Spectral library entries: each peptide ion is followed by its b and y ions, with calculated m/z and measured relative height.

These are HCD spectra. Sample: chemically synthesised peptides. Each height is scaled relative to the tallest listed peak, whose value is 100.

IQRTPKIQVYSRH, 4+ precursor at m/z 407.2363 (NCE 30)
(156.077, 18) "y1"
(200.109, 3) "y3^2"
(242.150, 17) "b2"
(250.153, 5) "b4^2"
(281.640, 13) "y4^2"
(312.178, 5) "y2"
(322.535, 3) "b8^3"
(331.174, 5) "y5^2"
(362.727, 13) "b6^2"
(395.204, 3) "y6^2"
(398.251, 8) "b3"
(399.210, 100) "y3"
(419.269, 11) "b7^2"
(483.298, 26) "b8^2"
(490.956, 6) "b12^3"
(499.299, 17) "b4"
(504.951, 28) "y12^3"
(515.793, 4) "y8^2"
(532.832, 14) "b9^2"
(562.273, 85) "y4"
(614.364, 4) "b10^2"
(661.342, 20) "y5"
(724.446, 13) "b6"
(789.400, 9) "y6"

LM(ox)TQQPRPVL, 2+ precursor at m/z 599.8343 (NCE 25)
(132.102, 9) "y1"
(261.127, 68) "b2"
(328.223, 17) "y3"
(362.174, 15) "b3"
(484.324, 5) "y4"
(490.233, 10) "b4"
(534.287, 7) "b9^2"
(543.292, 2) "y9^2"
(581.377, 100) "y5"
(618.292, 23) "b5"
(709.436, 28) "y6"
(837.494, 14) "y7"
(871.445, 7) "b7"
(938.542, 52) "y8"

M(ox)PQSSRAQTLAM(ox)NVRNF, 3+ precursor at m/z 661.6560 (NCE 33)
(166.086, 17) "y1"
(245.095, 27) "b2"
(280.129, 7) "y2"
(352.163, 5) "b6^2"
(373.154, 15) "b3"
(398.692, 6) "y6^2"
(434.211, 8) "y7^2"
(436.230, 29) "y3"
(451.711, 16) "b8^2"
(460.186, 2) "b4"
(490.753, 3) "y8^2"
(502.235, 26) "b9^2"
(535.299, 19) "y4"
(558.777, 9) "b10^2"
(594.296, 11) "b11^2"
(605.306, 3) "y10^2"
(649.342, 57) "y5"
(703.319, 3) "b6"
(718.875, 5) "y12^2"
(762.391, 22) "y13^2"
(796.377, 46) "y6"
(805.907, 100) "y14^2"
(852.419, 4) "b15^2"
(867.414, 77) "y7"
(869.936, 67) "y15^2"
(902.415, 6) "b8"
(909.441, 4) "b16^2"
(918.463, 66) "y16^2"
(980.498, 16) "y8"
(1003.463, 7) "b9"
(1081.546, 8) "y9"

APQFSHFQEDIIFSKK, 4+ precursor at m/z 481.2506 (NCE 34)
(147.113, 11) "y1"
(169.097, 10) "b2"
(255.158, 8) "y4^2"
(275.208, 17) "y2"
(297.156, 2) "b3"
(311.700, 4) "y5^2"
(362.240, 32) "y3"
(368.242, 1) "y6^2"
(472.225, 8) "b8^2"
(509.308, 100) "y4"
(531.256, 1) "b5"
(536.746, 6) "b9^2"
(594.259, 38) "b10^2"
(617.653, 2) "y15^3"
(622.392, 28) "y5"
(668.315, 4) "b6"
(696.370, 2) "y11^2"
(735.476, 4) "y6"
(739.886, 2) "y12^2"
(813.420, 3) "y13^2"
(815.383, 4) "b7"
(850.503, 3) "y7"
(943.442, 3) "b8"
(979.546, 3) "y8"
(1072.485, 1) "b9"
(1107.604, 2) "y9"
(1187.512, 18) "b10"
(1254.673, 2) "y10"
(1300.596, 2) "b11"

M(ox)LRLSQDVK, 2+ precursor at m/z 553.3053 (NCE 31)
(147.113, 40) "y1"
(246.181, 69) "y2"
(361.208, 2) "y3"
(373.205, 2) "b6^2"
(417.228, 2) "b3"
(430.718, 17) "b7^2"
(530.312, 2) "b4"
(576.299, 3) "y5"
(617.344, 4) "b5"
(689.383, 3) "y6"
(745.403, 6) "b6"
(860.429, 100) "b7"
(959.498, 20) "b8"

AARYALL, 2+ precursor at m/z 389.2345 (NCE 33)
(132.102, 54) "y1"
(143.081, 2) "b2"
(245.186, 8) "y2"
(267.145, 5) "b5^2"
(299.183, 15) "b3"
(462.246, 17) "b4"
(533.283, 100) "b5"
(635.388, 5) "y5"
(646.367, 62) "b6"
(706.425, 4) "y6"

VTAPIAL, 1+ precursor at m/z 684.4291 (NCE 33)
(201.123, 3) "b2"
(203.139, 11) "y2"
(272.160, 3) "b3"
(316.223, 6) "y3"
(369.213, 14) "b4"
(413.276, 100) "y4"
(482.297, 9) "b5"
(484.313, 18) "y5"
(553.334, 8) "b6"

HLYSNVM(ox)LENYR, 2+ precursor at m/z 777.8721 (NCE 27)
(175.119, 3) "y1"
(251.150, 100) "b2"
(414.214, 17) "b3"
(452.225, 7) "y3"
(501.246, 3) "b4"
(581.268, 3) "y4"
(694.352, 3) "y5"
(709.343, 7) "y11^2"
(714.357, 7) "b6"
(841.387, 10) "y6"
(940.456, 7) "y7"
(1054.499, 7) "y8"
(1141.531, 24) "y9"
(1304.594, 76) "y10"
(1417.678, 10) "y11"

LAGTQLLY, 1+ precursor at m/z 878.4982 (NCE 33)
(182.081, 4) "y1"
(185.128, 20) "b2"
(242.150, 51) "b3"
(295.165, 8) "y2"
(343.198, 50) "b4"
(471.256, 100) "b5"
(536.308, 3) "y4"
(584.340, 82) "b6"
(697.424, 17) "b7"

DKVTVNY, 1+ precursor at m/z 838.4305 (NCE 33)
(182.081, 6) "y1"
(244.129, 74) "b2"
(296.124, 88) "y2"
(343.198, 100) "b3"
(395.193, 11) "y3"
(444.245, 92) "b4"
(496.240, 15) "y4"
(543.314, 82) "b5"
(595.309, 6) "y5"
(657.357, 17) "b6"
(723.404, 7) "y6"

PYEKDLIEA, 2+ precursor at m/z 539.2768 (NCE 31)
(219.098, 23) "y2"
(261.123, 33) "b2"
(373.690, 40) "b6^2"
(390.166, 38) "b3"
(633.288, 56) "b5"
(688.388, 19) "y6"
(746.372, 100) "b6"
(817.430, 29) "y7"
(859.456, 73) "b7"
(980.494, 31) "y8"

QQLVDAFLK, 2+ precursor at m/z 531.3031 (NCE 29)
(147.113, 24) "y1"
(257.124, 14) "b2"
(260.197, 20) "y2"
(346.703, 2) "y6^2"
(370.208, 4) "b3"
(403.245, 7) "y7^2"
(478.302, 36) "y4"
(593.329, 100) "y5"
(692.398, 73) "y6"
(805.482, 79) "y7"
(915.493, 2) "b8"
(933.540, 3) "y8"